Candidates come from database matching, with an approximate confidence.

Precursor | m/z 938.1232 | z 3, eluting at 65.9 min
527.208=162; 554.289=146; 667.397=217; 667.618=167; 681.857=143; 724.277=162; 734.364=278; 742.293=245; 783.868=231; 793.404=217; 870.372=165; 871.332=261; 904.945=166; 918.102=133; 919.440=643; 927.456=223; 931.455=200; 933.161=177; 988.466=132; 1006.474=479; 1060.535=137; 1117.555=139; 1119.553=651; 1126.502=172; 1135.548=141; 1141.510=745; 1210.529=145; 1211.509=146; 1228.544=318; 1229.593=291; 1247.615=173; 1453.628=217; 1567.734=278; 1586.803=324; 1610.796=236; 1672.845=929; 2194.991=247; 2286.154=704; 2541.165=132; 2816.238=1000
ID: (-17.03)-QAESQSQERISPQIQLSGQTEQTQK
Conf.: fairly high, 90%
Close rivals: none
Calculated mass: 2811.3635 Da
Mass error: -5.6 ppm
Matched intensity: 47%
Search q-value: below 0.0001
Protein match: Cornulin (CRNN, Q9UBG3)
Species: Homo sapiens
Peak identities: 1672.85 is y(15) | 2286.15 is y(20) | 1119.55 is y(10) | 919.44 is y(8) | 1006.47 is y(9) | 1229.59 is y(11)-H2O | 734.36 is y(6) | 871.33 is b(8) | 742.29 is b(7) | 793.40 is y(14)++ | 1247.62 is y(11) | 724.28 is b(7)-H2O | 527.21 is b(5) | 1210.53 is b(11)-NH3 | 988.47 is y(9)-H2O

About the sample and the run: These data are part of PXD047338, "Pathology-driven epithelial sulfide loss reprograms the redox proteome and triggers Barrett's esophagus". The material is from Homo sapiens. Experimental condition: material: esophageal biopsy. The digestion used trypsin. The instrument used was timsTOF Pro 2.